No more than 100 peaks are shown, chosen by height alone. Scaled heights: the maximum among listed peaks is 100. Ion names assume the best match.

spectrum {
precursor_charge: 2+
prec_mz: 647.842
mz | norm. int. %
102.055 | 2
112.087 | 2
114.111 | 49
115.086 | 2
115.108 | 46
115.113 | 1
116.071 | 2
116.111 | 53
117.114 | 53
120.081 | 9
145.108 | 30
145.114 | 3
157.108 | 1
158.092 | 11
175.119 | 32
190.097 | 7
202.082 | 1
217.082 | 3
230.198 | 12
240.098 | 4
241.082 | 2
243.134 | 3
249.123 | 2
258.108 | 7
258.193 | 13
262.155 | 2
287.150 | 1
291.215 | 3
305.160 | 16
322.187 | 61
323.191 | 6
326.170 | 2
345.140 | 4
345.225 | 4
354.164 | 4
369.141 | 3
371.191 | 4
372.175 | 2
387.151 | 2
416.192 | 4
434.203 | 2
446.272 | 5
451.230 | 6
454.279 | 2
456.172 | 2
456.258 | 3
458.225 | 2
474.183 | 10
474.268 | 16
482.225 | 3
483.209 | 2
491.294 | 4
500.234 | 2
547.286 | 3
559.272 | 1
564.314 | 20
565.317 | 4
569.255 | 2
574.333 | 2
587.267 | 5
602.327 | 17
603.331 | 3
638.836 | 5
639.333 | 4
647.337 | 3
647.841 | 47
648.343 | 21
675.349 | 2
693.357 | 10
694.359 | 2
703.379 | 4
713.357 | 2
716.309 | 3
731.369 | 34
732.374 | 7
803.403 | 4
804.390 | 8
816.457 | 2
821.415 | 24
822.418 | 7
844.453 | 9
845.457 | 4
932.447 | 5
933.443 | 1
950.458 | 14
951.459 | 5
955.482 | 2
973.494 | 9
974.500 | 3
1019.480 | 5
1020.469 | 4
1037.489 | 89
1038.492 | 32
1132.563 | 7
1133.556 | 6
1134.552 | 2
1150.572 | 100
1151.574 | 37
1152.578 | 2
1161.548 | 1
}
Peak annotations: y1 +R 175.119; y2 +F 322.187; y3 +E 451.230; y4 +L 564.314; y5 +E 693.357; y6 +Q 821.415; y7 +E 950.458; y8 +S 1037.489; b1 +(itraq4)-L 258.193; b2 +S 345.225; b3 +E 474.268; b4 +Q 602.327; b5 +E 731.369; b6 +L 844.453; b7 +E 973.494; y1-H2O 157.108; y1-NH3 158.092; y2-NH3 305.160; y3-NH3 434.203; y4-NH3 547.286; y5-H2O 675.349; y6-H2O 803.403; y6-NH3 804.390; y7-H2O 932.447; y8-H2O 1019.480; y8-NH3 1020.469; b3-H2O 456.258; b5-H2O 713.357; b7-H2O 955.482; a1 230.198; a3 446.272; a4 574.333; a5 703.379; a6 816.457; p-H2O²⁺ 638.836; p²⁺ 647.841; int(SE) 217.082; int(EQ-H2O) 240.098; int(EL) 243.134; int(EQ) 258.108; int(SEQ) 345.140; int(ELE-H2O) 354.164; int(EQE-H2O) 369.141; int(QEL) 371.191; int(ELE) 372.175; int(EQE) 387.151; int(SEQE) 474.183; int(EQEL) 500.234; imm(E) 102.055; imm(R-NH3) 112.087; imm(F) 120.081; intact tag 145.108; reporter 114.111; reporter 115.108; reporter 115.113; reporter 116.111; reporter 117.114; y2 iso1 323.191; y4 iso1 565.317; b4 iso1 603.331; p-H2O²⁺ iso1 639.333; p²⁺ iso1 648.343; y5 iso1 694.359; b5 iso1 732.374; y6 iso1 822.418; b6 iso1 845.457; y7-H2O iso1 933.443; y7 iso1 951.459; b7 iso1 974.500; y8 iso1 1038.492
Suggested sequence: (itraq4)-LSEQELEFR
Conf.: very strong
Other candidates: n/a
Elemental formula: C54[13C]3H91N14[15N]O19
Calculated monoisotopic mass: 1293.6687 Da
Matched intensity: 81%
Bond coverage: 8 of 8
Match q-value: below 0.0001
Protein's organism: Mus musculus
Measured neutral mass: 1293.669 Da
Order not shown by the fragments: none

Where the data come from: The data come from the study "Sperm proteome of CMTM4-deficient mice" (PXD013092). Source organism: Mus musculus. The digestion used trypsin. Analysis was carried out on Q Exactive.